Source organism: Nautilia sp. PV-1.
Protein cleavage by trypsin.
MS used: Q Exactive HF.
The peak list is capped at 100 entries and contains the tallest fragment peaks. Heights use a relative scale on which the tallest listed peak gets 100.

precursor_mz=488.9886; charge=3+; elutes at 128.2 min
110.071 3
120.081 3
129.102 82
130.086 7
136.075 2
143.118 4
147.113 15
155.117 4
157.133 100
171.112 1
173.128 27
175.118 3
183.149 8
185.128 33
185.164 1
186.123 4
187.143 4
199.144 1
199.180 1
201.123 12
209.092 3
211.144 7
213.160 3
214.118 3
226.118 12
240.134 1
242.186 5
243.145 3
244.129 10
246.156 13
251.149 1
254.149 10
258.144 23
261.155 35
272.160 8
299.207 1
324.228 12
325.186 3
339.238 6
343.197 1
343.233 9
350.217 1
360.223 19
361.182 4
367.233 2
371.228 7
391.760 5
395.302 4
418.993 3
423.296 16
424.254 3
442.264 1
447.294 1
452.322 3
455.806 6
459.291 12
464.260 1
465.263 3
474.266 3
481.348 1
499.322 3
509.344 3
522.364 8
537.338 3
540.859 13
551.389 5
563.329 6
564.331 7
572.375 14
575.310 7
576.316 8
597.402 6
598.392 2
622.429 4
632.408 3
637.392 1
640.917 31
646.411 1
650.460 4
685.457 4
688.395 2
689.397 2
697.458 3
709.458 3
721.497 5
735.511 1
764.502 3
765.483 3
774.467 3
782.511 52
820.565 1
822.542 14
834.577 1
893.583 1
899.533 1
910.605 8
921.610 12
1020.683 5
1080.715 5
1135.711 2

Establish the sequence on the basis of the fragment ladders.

Given a precursor m/z of 488.9886 and a charge of 3+, the neutral mass equals 1463.944 Da.

y fragments, read from the C-terminus, starting with one water and one proton (19.018):
y1 147.113: +128.095 = K
y2 261.155: +114.042 = N
y3 360.223: +99.068 = V
y4 459.291: +99.068 = V
y5 572.375: +113.084 = L/I
y6 685.457: +113.082 = L/I
y7 782.511: +97.054 = P
y8 910.605: +128.094 = K
y10 1080.715: +170.110 = perhaps A + V, or G + L/I (order unknown)
The whole peptide (MH+) lies 384.24 above the last y ion, matching a gap, not read here

b ladder as read from the N-terminus, with a proton (1.007) as the base:
b2 185.128: +184.121 = perhaps A + L/I (order unknown)
b3 272.160: +87.032 = S
b5 442.264: +170.104 = perhaps A + V, or G + L/I (order unknown)
b? 893.583: +451.319 = a gap, not read here

Given the precursor mass, the b ion at 272.160 and the y ion at 1080.715 break bonds that are 113.08 apart: L/I
Given the precursor mass, the b ion at 442.264 and the y ion at 1080.715 break bonds that are 57.02 apart: G
Given the precursor mass, the b ion at 442.264 and the y ion at 910.605 break bonds that are 113.09 apart: L/I

What the steps support is <184.121>SLGLKPLLVVNK; they leave the rest open. Read L as L or I.

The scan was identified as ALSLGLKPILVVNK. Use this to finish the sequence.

AL accounts for the 184.121 gap (calc. 184.121).
Peptide mass: 1463.944 Da (calculated).

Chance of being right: 99%
Assigned peaks: y1-H2O 129.102 | y1-NH3 130.086 | int LG-CO 143.118 | y1 147.113 | a2 157.133 | int LG 171.112 | int LS-CO 173.128 | int PI-CO 183.149 | b2 185.128 | int LV-CO 185.164 | int VN-CO 186.123 | int VV 199.144 | int LS 201.123 | int PI 211.144 | int LV 213.160 | int VN 214.118 | int SLG-H2O 240.134 | int LK 242.186 | y2-H2O 243.145 | y2-NH3 244.129 | b3-H2O 254.149 | int SLG 258.144 | y2 261.155 | b3 272.160 | int GLK 299.207 | int PIL 324.228 | int LKP 339.238 | y3-NH3 343.197 | y6²⁺ 343.233 | y3 360.223 | b4-H2O 367.233 | int LSLG 371.228 | y7²⁺ 391.760 | int PILV 423.296 | b5-H2O 424.254 | b5 442.264 | b9²⁺ 447.294 | int LKPI 452.322 | y8²⁺ 455.806 | y4 459.291 | int PILVV 522.364 | b6-H2O 537.338 | y10²⁺ 540.859 | y5 572.375 | y11²⁺ 597.402 | y12-NH3²⁺ 632.408 | y12²⁺ 640.917 | y6 685.457 | y13²⁺ 697.458 | y7-NH3 765.483 | y7 782.511 | b9 893.583 | y8 910.605 | y10 1080.715